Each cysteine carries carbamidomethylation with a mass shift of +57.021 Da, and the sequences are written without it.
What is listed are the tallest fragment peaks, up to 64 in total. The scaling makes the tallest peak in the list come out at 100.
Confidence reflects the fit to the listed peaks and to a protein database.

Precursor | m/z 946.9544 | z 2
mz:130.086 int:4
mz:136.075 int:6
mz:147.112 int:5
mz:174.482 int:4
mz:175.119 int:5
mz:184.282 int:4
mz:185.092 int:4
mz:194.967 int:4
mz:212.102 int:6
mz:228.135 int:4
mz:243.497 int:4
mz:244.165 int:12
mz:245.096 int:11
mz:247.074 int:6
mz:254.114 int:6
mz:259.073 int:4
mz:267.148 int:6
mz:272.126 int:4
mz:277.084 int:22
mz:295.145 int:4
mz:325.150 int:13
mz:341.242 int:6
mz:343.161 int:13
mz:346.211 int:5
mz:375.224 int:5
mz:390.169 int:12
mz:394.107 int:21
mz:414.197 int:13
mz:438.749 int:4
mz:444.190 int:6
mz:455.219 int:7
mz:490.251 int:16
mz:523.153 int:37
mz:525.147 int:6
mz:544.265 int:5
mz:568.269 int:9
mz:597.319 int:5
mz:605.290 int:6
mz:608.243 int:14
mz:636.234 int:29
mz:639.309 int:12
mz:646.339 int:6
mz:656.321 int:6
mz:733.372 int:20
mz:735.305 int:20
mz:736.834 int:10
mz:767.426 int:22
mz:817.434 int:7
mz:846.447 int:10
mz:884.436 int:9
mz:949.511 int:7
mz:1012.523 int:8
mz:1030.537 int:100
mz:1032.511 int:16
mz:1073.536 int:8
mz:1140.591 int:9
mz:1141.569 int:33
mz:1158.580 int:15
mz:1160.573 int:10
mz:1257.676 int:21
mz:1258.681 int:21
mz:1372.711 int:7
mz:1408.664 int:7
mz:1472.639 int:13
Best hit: DMM(ox)ELVQPSISGVDLDK
Match confidence: high, 95%
PTMs: oxidation on M3 | Error: +1.9 ppm | Explained intensity: 60% | Organism: Mus musculus | Measured neutral mass: 1891.894 Da | Order not fixed by the main ion series: D1-M2, P8-S9, G12-V13, L15-D16
Fragment annotation:
mz,ion
130.09,y1-NH3
147.11,y1
185.09,PS internal
228.14,VQ internal
247.07,b2
259.07,M(ox)E-H2O internal
272.13,GVD internal
277.08,M(ox)E internal
375.22,y3
390.17,M(ox)EL internal
394.11,b3
490.25,y4
523.15,b4
608.24,a5
636.23,b5
646.34,y6
733.37,y7
735.31,b6
846.45,y8
1012.52,y10-H2O
1030.54,y10
1140.59,y11-H2O
1141.57,y11-NH3
1158.58,y11
1257.68,y12
1258.68,y12 isotope

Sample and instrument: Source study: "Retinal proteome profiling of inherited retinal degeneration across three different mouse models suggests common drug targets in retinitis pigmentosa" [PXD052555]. The analysed material came from Mus musculus. Sample details: material: retina; genotype: wild type; health: healthy; time: postnatal day 38; setting: dark rearing to postnatal day 28, then cyclic light rearing for 9 days; sex: female. The digest was prepared with trypsin. Precursors were fragmented using HCD; instrument: Q Exactive.